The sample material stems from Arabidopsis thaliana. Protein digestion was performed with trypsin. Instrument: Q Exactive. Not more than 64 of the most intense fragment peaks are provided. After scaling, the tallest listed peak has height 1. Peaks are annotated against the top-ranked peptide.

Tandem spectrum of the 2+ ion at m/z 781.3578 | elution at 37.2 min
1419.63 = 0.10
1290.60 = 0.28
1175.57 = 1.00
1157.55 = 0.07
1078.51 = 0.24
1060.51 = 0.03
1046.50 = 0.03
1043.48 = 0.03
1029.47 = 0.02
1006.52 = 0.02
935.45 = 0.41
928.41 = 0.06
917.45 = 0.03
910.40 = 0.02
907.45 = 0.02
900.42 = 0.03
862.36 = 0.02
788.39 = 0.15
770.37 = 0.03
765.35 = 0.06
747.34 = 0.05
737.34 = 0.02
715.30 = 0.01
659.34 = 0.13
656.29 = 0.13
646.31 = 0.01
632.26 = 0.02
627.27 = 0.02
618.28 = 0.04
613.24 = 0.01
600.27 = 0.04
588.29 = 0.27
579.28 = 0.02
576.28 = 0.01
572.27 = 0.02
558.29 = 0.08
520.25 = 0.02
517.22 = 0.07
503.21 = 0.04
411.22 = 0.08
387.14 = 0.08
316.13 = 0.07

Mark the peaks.
411.22 -> y3, 659.34 -> y5, 788.39 -> y6, 935.45 -> y7, 1078.51 -> y8, 1175.57 -> y9, 588.29 -> y9^2+, 1290.60 -> y10, 1419.63 -> y11, 627.27 -> b6, 917.45 -> y7-H2O, 1157.55 -> y9-H2O, 579.28 -> y9-H2O^2+, 618.28 -> internal-PE(me)FET, 765.35 -> internal-PE(me)FETF

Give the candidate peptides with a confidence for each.
1. AAEDPE(me)FETFYTK	probable

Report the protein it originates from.
Photosystem II D2 protein (psbD, P56761), residues 306 to 318.

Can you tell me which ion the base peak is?
The peak at m/z 1175.57 is the ion y9, which here means the last 9 residues (PEFETFYTK), charge 1+.